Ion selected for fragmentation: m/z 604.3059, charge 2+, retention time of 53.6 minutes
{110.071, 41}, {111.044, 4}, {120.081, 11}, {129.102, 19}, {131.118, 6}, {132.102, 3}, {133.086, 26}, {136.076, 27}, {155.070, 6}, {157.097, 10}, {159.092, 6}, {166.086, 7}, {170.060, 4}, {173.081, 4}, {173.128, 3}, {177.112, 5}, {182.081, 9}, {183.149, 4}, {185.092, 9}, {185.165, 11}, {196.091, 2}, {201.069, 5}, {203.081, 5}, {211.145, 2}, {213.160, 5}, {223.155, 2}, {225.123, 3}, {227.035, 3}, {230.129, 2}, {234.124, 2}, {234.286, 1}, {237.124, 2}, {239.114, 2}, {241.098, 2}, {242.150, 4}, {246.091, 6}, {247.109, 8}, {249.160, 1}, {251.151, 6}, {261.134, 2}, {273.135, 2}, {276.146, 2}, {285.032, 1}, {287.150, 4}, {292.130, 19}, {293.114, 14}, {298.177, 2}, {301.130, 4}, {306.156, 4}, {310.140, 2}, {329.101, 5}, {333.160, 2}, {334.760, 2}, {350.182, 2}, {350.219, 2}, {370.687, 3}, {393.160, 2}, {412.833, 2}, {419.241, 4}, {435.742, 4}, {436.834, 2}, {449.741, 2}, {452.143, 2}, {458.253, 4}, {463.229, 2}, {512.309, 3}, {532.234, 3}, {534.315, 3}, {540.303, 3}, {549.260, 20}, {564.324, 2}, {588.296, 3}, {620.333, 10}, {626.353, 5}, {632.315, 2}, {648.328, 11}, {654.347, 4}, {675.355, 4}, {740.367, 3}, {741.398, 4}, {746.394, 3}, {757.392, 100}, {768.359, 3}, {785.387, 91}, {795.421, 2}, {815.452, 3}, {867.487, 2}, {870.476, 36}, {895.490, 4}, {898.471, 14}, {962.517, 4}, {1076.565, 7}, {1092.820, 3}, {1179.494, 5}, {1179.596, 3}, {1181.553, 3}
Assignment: MNFRVHLQY
Estimated confidence: 0.99
Modifications: none
Elemental formula: C55H82N16O13S
Theoretical neutral mass: 1206.5968 Da
Cleavages seen: 8 of 8
Observed mass: 1206.597 Da
Residues the ladder does not order: none
Ions assigned: 757.392 is a(6); 785.387 is b(6); 110.071 is immonium H; 870.476 is a(7); 136.076 is immonium Y; 549.260 is b(4); 292.130 is y(2)-H2O; 898.471 is b(7); 293.114 is y(2)-NH3; 120.081 is immonium F; 648.328 is b(5); 620.333 is a(5); 182.081 is y(1); 1076.565 is y(8); 246.091 is b(2); 962.517 is y(7); 768.359 is b(6)-NH3; 540.303 is internal FRVH; 815.452 is y(6); 532.234 is b(4)-NH3; 449.741 is b(7)(2+); 310.140 is y(2); 350.219 is internal VHL; 393.160 is b(3)

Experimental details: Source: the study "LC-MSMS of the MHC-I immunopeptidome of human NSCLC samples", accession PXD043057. The sample under study is from Homo sapiens. Sample conditions: material: lung tumor tissue; clinical group: non-small cell lung carcinoma; extract: MHC class I immunoprecipitation (W6/32), eluted peptides. Protease: none. Measured on orbitrap.